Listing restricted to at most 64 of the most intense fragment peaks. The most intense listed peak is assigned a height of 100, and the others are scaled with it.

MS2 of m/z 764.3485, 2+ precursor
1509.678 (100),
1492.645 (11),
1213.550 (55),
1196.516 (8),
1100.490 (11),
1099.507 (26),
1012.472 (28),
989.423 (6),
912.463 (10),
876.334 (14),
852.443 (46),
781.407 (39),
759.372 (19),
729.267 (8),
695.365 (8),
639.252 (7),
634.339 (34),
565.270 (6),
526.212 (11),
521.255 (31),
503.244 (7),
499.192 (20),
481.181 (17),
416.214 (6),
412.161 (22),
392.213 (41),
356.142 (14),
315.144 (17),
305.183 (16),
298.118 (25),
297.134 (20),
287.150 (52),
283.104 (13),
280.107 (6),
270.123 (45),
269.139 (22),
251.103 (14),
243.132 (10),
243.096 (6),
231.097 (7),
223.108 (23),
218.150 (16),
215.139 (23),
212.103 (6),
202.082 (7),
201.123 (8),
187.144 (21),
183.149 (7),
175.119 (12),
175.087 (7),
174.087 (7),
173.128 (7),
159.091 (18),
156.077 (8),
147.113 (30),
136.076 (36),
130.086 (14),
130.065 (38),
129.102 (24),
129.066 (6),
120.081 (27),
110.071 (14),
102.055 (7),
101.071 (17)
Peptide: QWNSC(+57.02)AFLESSAK
Reliability: firm, 99%
Mods: carbamidomethylation on C5; Elemental formula: C66H98N18O22S; Precursor mass error: +0.0 ppm; Matched intensity: 56%; Backbone bonds with an ion: 11 of 12; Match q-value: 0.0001; Protein's organism: Danio rerio; Neutral mass: 1526.682 Da; Order not fixed by the main ion series: Q1-W2
Assigned peaks: {"y11": 1213.550, "a2": 287.150, "y8": 852.443, "y4": 392.213, "y7": 781.407, "y6": 634.339, "y5": 521.255, "y1": 147.113, "y9": 1012.472, "imm. F": 120.081, "y10": 1099.507, "b2-NH3": 298.118, "y1-H2O": 129.102, "LE-CO internal": 215.139, "b3-NH3": 412.161, "b4-NH3": 499.192, "b2-H2O": 297.134, "imm. W": 159.091, "a1": 101.071, "b2": 315.144, "y2": 218.150, "y3": 305.183, "y1-NH3": 130.086, "LE internal": 243.132, "y11-NH3": 1196.516, "y2-NH3": 201.123, "imm. E": 102.055, "NS-CO internal": 174.087, "NS internal": 202.082, "y5-H2O": 503.244, "b8-H2O": 989.423}

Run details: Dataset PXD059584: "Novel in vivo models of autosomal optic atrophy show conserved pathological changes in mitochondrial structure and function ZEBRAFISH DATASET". Taxonomy: Danio rerio. Sample conditions: material: larval heads. Proteins were cut into peptides with trypsin. The measurements were made on Q Exactive. Charge deconvolution was applied to those fragments whose charge was readable.